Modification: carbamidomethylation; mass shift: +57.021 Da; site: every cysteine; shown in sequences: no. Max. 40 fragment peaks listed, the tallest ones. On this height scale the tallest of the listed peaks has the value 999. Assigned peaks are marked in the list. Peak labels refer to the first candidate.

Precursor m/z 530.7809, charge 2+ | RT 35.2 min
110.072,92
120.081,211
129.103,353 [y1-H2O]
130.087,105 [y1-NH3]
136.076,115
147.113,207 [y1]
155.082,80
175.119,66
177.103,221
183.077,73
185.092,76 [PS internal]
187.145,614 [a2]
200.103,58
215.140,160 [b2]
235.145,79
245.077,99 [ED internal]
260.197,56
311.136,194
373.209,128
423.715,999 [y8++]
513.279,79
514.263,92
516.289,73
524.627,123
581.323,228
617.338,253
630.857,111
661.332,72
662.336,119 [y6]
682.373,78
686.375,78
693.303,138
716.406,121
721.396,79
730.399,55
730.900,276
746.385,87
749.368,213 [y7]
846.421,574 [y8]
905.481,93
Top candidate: TLPSSEDLAK, fairly confident, 90%
Elemental formula: C45H77N11O18
Calculated mass: 1059.5448 Da
Intensity explained: 51%
Protein's organism: Cricetulus griseus
Observed mass: 1059.547 Da
Order taken from the database: T1-L2, S5-A9

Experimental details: The specimen is from Cricetulus griseus. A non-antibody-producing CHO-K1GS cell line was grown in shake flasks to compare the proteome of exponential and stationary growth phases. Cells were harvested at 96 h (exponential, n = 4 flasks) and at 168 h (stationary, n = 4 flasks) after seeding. Sample details: strain: CHO-K1GS (non-antibody producing); material: cell pellet; medium: CD FortiCHO with 4 mM L-glutamine; treatment: cycloheximide before harvest; dose: 100 µg/ml for 5 min; time: 96 h (exponential phase). The digest was prepared with trypsin. Fragment spectra were generated by HCD and measured on Orbitrap Eclipse.